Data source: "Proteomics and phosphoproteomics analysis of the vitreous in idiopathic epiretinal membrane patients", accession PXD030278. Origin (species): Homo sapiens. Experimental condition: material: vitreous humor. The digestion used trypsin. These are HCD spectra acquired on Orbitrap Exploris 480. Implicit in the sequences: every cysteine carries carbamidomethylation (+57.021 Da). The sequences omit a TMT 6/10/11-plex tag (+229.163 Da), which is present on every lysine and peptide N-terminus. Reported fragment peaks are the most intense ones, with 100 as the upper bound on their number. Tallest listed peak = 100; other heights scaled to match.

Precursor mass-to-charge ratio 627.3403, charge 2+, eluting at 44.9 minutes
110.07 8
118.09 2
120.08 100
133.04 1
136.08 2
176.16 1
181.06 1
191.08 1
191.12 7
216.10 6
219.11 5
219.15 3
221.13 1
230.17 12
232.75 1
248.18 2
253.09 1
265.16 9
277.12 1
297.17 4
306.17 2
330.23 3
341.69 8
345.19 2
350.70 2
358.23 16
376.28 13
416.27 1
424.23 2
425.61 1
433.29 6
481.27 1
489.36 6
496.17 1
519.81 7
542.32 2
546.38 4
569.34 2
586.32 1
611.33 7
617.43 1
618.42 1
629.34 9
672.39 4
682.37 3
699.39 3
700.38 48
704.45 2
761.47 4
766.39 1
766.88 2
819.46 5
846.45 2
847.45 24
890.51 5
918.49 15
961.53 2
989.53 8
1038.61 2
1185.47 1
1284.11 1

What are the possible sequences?
* QPSSAFAAFV, 0.99

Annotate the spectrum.
| m/z | ion |
|---|---|
| 118.09 | y(1) |
| 120.08 | immonium F |
| 191.12 | int AF-CO |
| 219.11 | int AF |
| 230.17 | cleaved tag |
| 265.16 | y(2) |
| 330.23 | a(1) |
| 358.23 | b(1) |
| 542.32 | b(3) |
| 611.33 | b(4)-H2O |
| 629.34 | b(4) |
| 672.39 | a(5) |
| 682.37 | b(5)-H2O |
| 700.38 | b(5) |
| 819.46 | a(6) |
| 847.45 | b(6) |
| 918.49 | b(7) |
| 961.53 | a(8) |
| 989.53 | b(8) |

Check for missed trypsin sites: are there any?
There are none.

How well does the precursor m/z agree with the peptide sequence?
With a calculated m/z of 627.3400, the error comes to +0.5 ppm.